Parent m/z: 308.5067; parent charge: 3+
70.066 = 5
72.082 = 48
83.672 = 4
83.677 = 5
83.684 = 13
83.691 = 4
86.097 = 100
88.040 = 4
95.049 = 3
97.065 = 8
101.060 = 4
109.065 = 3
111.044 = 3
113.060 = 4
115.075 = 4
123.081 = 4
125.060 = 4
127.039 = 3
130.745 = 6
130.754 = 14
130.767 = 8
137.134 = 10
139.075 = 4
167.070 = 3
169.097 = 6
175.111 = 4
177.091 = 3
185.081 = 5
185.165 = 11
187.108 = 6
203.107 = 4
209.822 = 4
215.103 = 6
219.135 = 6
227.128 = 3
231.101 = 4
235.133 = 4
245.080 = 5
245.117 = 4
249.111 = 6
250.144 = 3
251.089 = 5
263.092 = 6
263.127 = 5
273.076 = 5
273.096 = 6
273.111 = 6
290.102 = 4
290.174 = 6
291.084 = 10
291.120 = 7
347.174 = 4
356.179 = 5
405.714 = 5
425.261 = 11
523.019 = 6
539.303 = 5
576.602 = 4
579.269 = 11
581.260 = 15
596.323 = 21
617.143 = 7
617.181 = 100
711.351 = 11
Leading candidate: IVDGNHRL, 99%
Modified residues: none
Chemical formula: C39H66N14O12
Monoisotopic mass: 922.4985 Da
Precursor error: -0.2 ppm
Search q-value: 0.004
Precursor neutral mass: 922.498 Da
Assignments: 72.082 -> V immonium | 86.097 -> L/I immonium | 88.040 -> D immonium | 185.165 -> a2 | 347.174 -> y6-H2O++ | 356.179 -> y6++ | 405.714 -> y7++ | 425.261 -> y3 | 539.303 -> y4 | 596.323 -> y5 | 711.351 -> y6

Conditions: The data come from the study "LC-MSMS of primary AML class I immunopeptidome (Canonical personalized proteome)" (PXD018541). Sample from Homo sapiens. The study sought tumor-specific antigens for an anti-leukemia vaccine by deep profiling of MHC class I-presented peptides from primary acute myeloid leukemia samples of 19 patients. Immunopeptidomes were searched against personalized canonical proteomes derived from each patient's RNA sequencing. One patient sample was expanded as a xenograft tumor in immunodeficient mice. Sample conditions: material: leukemic blasts; clinical group: acute myeloid leukemia; extract: MHC class I peptides. The peptides under study were measured in the absence of a protease digestion step. The spectra were recorded on Q Exactive HF.